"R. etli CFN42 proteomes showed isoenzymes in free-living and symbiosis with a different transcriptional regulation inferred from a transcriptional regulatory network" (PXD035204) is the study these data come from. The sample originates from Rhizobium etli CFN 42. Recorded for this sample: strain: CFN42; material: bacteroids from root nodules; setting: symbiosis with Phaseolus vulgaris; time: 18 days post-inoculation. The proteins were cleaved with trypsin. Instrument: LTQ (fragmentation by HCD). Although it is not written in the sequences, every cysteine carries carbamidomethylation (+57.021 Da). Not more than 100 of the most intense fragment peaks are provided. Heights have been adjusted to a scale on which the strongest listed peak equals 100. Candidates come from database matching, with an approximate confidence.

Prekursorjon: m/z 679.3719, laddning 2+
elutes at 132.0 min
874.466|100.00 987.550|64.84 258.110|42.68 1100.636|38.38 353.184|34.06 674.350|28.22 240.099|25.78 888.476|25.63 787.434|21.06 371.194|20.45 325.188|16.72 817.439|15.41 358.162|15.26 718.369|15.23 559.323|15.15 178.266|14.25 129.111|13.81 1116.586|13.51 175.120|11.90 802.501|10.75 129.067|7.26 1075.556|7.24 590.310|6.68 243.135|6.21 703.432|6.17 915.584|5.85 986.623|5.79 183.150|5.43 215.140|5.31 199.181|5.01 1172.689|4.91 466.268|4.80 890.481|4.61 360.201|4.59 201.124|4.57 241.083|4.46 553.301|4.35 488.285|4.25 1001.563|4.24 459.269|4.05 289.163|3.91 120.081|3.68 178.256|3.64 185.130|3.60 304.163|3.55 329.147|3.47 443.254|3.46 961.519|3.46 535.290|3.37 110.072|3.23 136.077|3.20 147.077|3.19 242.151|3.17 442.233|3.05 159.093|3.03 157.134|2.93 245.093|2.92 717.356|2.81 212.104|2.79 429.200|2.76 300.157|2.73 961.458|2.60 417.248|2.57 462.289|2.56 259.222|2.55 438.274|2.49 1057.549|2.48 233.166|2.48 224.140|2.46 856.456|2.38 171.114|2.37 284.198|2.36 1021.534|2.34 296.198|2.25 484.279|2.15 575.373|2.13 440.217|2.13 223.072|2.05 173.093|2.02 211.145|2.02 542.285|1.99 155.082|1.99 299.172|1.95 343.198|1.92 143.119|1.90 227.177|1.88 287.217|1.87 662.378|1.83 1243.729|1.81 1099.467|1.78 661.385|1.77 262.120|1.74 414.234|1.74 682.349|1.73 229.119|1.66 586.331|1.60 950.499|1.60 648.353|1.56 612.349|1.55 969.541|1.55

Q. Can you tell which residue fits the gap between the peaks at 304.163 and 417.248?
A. Spacing 113.085 -> leucine or isoleucine (L/I), residue mass 113.084.

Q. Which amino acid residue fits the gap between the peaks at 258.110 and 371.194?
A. A gap of 113.084 fits leucine or isoleucine (L/I), residue mass 113.084.

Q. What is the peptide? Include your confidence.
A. EQIISIDAALER
Estimated probability: 99%

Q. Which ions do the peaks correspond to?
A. int AL-CO 157.134; y1+ 175.120; int AL 185.130; int II-CO 199.181; int IS 201.124; int LE-CO 215.140; int II 227.177; int ID 229.119; b2-H2O+ 240.099; b2-NH3+ 241.083; int QI 242.151; int LE 243.135; b2+ 258.110; int IDA 300.157; y2+ 304.163; a3+ 343.198; b3-H2O+ 353.184; b3+ 371.194; y3+ 417.248; b4-H2O+ 466.268; b4+ 484.279; y4+ 488.285; b5-H2O+ 553.301; y5+ 559.323; y6+ 674.350; y7+ 787.434; y8-H2O+ 856.456; y8+ 874.466; y9-H2O+ 969.541; y9+ 987.550; y10+ 1100.636

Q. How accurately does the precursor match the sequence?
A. The error is +3.2 ppm relative to the theoretical m/z of 679.3697.

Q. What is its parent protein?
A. DnaK suppressor protein (RHE_PC00110, Q2K1F6), residues 57 to 68.

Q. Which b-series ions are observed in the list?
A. b2, b3 and b4.

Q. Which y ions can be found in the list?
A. y1, y2, y3, y4, y5, y6, y7, y8, y9 and y10.